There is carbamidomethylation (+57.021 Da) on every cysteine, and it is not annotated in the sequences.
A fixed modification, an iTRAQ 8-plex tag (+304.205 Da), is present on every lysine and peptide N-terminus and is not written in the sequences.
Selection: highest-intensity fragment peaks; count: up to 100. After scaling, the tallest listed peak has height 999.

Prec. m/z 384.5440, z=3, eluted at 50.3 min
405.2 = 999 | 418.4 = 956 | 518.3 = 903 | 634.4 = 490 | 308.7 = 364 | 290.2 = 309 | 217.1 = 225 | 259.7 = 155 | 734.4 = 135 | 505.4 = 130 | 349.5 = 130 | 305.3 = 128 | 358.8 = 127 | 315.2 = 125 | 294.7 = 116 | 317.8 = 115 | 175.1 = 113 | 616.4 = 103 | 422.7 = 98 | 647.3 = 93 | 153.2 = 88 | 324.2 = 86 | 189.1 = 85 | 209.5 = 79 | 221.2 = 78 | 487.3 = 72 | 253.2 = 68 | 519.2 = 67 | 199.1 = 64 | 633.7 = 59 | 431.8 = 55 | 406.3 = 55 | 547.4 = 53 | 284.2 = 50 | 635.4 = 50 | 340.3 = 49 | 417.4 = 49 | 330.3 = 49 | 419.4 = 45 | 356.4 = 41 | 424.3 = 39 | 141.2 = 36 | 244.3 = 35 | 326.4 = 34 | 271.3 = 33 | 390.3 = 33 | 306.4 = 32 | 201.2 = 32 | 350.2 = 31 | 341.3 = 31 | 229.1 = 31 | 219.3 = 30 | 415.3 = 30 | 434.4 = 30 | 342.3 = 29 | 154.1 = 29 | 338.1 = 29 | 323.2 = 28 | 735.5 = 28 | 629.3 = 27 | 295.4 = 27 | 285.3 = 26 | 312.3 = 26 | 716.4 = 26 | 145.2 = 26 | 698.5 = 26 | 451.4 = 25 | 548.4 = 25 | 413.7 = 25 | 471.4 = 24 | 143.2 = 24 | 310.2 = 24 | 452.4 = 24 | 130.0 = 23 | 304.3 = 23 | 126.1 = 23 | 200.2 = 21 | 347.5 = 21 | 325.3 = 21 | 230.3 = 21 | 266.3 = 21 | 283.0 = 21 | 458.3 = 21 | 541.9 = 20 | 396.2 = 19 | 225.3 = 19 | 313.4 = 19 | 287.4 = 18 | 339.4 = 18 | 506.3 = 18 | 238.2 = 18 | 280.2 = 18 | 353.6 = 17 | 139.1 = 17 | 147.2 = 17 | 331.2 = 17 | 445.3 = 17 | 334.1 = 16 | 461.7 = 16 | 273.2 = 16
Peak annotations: y1 175.1; y4^2 259.7; y2 290.2; y5-H2O^2 315.2; b3^2 317.8; y5^2 324.2; y6-H2O^2 358.8; a1 390.3; y3 405.2; y3+i 406.3; b1 418.4; b1+i 419.4; b5-H2O^2 422.7; b2-H2O 487.3; b2 505.4; b2+i 506.3; y4 518.3; y4+i 519.2; b3-H2O 616.4; b3 634.4; b3+i 635.4; y5 647.3; y6 734.4; y6+i 735.5
Putative peptide: LSELDDR
Confidence in the match: almost certain, 99%
PTMs: only the fixed ones; Chemical formula: C41[13C]7H82N13[15N]O18; Monoisotopic mass: 1150.6137 Da; Mass error: -3.0 ppm; Matched intensity: 62%; Bond coverage: 6 of 6; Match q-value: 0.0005; Neutral mass: 1150.610 Da; Order not shown by the fragments: none

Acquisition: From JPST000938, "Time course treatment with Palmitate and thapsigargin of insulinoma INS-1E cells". The origin of the sample is Rattus rattus. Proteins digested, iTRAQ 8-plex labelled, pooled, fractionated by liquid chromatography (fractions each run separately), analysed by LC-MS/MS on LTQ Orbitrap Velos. Recorded for this sample: material: INS-1E insulinoma cells; strain: INS-1E. The sample was digested using trypsin. MS/MS on LTQ Orbitrap Velos, fragmentation by CID. The fragment scans are low resolution (about ±0.5 m/z).